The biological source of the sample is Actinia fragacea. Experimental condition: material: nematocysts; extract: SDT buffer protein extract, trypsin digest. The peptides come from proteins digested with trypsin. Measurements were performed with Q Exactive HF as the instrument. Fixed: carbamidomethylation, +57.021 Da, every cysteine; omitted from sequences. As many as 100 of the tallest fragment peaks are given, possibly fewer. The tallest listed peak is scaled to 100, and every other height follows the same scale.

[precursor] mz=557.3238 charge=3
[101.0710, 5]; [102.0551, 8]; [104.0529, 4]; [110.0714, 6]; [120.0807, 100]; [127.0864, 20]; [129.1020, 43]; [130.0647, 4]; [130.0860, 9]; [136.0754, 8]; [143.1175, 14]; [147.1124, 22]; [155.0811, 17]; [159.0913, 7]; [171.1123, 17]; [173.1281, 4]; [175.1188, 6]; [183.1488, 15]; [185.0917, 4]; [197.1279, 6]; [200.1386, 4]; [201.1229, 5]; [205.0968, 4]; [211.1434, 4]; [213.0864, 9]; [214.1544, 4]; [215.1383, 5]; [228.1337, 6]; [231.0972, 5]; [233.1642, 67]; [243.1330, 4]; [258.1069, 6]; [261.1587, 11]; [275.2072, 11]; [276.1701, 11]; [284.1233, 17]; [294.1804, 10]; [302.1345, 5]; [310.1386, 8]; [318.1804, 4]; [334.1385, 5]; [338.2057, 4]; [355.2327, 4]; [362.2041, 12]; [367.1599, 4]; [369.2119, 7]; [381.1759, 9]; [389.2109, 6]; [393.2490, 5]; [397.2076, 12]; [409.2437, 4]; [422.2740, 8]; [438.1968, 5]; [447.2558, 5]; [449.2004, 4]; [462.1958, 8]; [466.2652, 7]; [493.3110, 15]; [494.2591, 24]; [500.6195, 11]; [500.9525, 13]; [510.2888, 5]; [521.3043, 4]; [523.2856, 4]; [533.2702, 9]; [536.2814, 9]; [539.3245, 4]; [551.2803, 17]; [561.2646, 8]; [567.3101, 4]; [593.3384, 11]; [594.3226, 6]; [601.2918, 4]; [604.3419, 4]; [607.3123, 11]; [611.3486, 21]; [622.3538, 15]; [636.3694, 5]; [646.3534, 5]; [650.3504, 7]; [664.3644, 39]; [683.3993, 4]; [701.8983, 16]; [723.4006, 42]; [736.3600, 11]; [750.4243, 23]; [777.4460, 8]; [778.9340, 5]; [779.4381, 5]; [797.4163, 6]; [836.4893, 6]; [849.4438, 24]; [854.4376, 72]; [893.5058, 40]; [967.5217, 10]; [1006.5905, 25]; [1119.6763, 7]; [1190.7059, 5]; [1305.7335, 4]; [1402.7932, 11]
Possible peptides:
* LGPPDAILGITEAFKK, probability 0.99
Mods: none
Calculated mass: 1668.9451 Da
Error: +2.7 ppm
Matched intensity: 63%
Backbone bonds with an ion: 15 of 15
Stretches of unproven order: none
Fragment annotation: [(102.0551, "imm. E"), (120.0807, "imm. F"), (127.0864, "internal GP-CO"), (129.1020, "y1-H2O"), (130.0860, "y1-NH3"), (143.1175, "a2"), (147.1124, "y1"), (155.0811, "internal GP"), (171.1123, "b2"), (185.0917, "internal PD-CO"), (197.1279, "internal IT-H2O"), (213.0864, "internal PD"), (215.1383, "internal IT"), (231.0972, "internal TE"), (275.2072, "y2"), (276.1701, "internal FK"), (284.1233, "internal PDA"), (302.1345, "internal TEA"), (310.1386, "internal PPD"), (355.2327, "internal AILG"), (362.2041, "y6++"), (367.1599, "internal GPPD"), (381.1759, "internal PPDA"), (397.2076, "internal PDAI"), (422.2740, "y3"), (447.2558, "y8++"), (449.2004, "internal TEAF"), (493.3110, "y4"), (494.2591, "internal PPDAI"), (500.6195, "y14+++"), (500.9525, "y14+++ iso1"), (510.2888, "internal PDAIL"), (523.2856, "a6"), (533.2702, "b6-H2O"), (551.2803, "b6"), (567.3101, "internal PDAILG"), (604.3419, "y5-H2O"), (622.3538, "y5"), (636.3694, "a7"), (646.3534, "b7-H2O"), (664.3644, "b7"), (701.8983, "y13++"), (723.4006, "y6"), (750.4243, "y14++"), (777.4460, "b8"), (778.9340, "y15++"), (779.4381, "y15++ iso1"), (836.4893, "y7"), (893.5058, "y8"), (1006.5905, "y9"), (1119.6763, "y10"), (1190.7059, "y11"), (1305.7335, "y12"), (1402.7932, "y13")]